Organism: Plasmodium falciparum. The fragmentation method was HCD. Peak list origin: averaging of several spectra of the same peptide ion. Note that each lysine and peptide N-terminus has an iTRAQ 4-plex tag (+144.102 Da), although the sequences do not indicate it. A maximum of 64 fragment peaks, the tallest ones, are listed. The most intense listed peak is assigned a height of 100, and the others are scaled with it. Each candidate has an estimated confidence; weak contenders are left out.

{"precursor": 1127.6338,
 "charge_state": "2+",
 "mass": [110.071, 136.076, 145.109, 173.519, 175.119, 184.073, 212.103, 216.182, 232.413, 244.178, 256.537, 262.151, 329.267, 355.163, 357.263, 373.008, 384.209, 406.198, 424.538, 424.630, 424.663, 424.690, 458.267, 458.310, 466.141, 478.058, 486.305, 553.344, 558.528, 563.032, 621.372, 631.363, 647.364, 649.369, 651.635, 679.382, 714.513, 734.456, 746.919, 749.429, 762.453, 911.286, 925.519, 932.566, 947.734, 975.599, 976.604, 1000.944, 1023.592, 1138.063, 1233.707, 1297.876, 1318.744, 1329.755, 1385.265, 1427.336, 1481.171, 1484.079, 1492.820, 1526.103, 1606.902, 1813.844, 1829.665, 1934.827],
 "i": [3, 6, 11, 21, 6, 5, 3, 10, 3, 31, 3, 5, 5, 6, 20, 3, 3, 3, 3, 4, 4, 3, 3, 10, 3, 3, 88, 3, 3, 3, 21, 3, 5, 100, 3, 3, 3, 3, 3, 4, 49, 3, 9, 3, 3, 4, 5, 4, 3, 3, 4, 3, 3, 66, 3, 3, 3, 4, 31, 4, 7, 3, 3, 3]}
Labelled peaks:
y1	175.12
y2	262.15
y6	749.43
y8	975.60
y11	1329.76
y12	1492.82
y12^2	746.92
b1	244.18
b2	357.26
b3	486.31
b4	649.37
b5	762.45
b6	925.52
b4-18	631.36
a1	216.18
a2	329.27
a3	458.31
a4	621.37
a5	734.46
int. PQE	355.16
int. IEY	406.20
imm. Y	136.08
tag ion	145.11
Peptide: VIEYIYPQELLNFLLSR [0.99]
Modified residues: only the fixed ones; Bonds covered: 10 of 16; Order taken from the database: P7-E9, N12-L15